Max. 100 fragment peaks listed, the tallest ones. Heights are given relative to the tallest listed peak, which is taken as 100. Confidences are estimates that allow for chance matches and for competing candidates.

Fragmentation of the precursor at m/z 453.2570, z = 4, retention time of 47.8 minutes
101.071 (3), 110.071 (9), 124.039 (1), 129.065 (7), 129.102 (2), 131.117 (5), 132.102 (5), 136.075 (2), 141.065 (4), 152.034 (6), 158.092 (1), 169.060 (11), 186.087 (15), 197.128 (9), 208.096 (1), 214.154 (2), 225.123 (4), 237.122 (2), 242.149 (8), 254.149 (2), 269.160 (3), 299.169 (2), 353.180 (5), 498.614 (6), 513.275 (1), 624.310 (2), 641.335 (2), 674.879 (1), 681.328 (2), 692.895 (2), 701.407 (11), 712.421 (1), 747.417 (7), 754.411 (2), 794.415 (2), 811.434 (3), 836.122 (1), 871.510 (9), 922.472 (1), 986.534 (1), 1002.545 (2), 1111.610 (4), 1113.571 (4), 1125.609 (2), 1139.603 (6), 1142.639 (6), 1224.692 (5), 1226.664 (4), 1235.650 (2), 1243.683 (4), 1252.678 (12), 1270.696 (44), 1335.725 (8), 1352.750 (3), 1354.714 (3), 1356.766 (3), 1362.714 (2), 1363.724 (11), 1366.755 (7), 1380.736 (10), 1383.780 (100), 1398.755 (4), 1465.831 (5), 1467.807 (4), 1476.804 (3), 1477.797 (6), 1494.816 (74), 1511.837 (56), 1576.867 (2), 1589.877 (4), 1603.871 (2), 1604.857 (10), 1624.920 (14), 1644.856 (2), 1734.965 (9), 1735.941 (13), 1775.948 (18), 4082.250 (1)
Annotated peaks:
imm(Q) 101.071
imm(H) 110.071
y1 132.102
imm(Y) 136.075
a2 158.092
b2-NH3 169.060
b2 186.087
int. QL-CO 214.154
int. QL 242.149
y2 269.160
b3 299.169
int. IQRD 513.275
y5 701.407
y12-H2O^2 747.417
y7 871.510
b8-NH3 922.472
y8 986.534
y9-NH3 1125.609
y9 1142.639
y10-H2O 1252.678
y10 1270.696
y11-NH3 1366.755
y11 1383.780
y12-NH3 1494.816
y12 1511.837
y13 1624.920
y14-H2O 1734.965
y14-NH3 1735.941
Ranking:
- GQLQIQRDGIYRLHI	secure
Mods: none; Calculated mass: 1809.0009 Da; Matched intensity: 68%; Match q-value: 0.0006

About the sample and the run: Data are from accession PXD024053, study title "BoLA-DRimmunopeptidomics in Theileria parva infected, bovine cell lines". The sample analysed here came from Bos taurus. Cell lysis, BoLA-I depletion then BoLA-DR immunoaffinity capture (ILA-21), acid elution, RP-HPLC fractionation with odd/even pooling; nanoLC-MS/MS on PepMap C18, HCD top20 on Orbitrap Fusion Lumos or Q Exactive HF-X. The peptides went into the measurement without being digested by a protease.